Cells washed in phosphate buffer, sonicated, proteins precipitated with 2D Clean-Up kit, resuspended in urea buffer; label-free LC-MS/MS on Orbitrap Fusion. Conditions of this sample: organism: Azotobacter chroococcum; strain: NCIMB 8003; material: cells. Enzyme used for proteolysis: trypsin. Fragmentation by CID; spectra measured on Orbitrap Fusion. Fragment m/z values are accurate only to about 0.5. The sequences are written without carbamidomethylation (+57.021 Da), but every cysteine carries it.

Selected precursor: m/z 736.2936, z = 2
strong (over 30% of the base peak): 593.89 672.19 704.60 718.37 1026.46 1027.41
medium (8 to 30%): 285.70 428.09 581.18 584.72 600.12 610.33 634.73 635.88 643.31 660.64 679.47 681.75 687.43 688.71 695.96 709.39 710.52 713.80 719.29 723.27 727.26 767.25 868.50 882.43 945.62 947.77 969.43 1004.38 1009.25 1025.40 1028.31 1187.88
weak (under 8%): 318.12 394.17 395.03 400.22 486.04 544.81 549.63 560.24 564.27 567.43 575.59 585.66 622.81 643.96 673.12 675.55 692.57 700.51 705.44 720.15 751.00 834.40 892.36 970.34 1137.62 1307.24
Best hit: EGVCGSDGM(ox)NMNGK
Match confidence: 0.75
Also possible: EGVCGSDGMNM(ox)NGK (confidence 0.20)
Ions assigned (first sequence): [(1026.46, "y(10)"), (593.89, "y(11)++"), (672.19, "y(13)++"), (1027.41, "y(10) M+1"), (882.43, "y(8)"), (428.09, "b(4)-H2O"), (710.52, "y(6)"), (969.43, "y(9)"), (687.43, "b(7)-H2O"), (767.25, "y(7)"), (727.26, "p-H2O++"), (643.31, "y(12)++"), (970.34, "y(9) M+1"), (318.12, "y(3)")]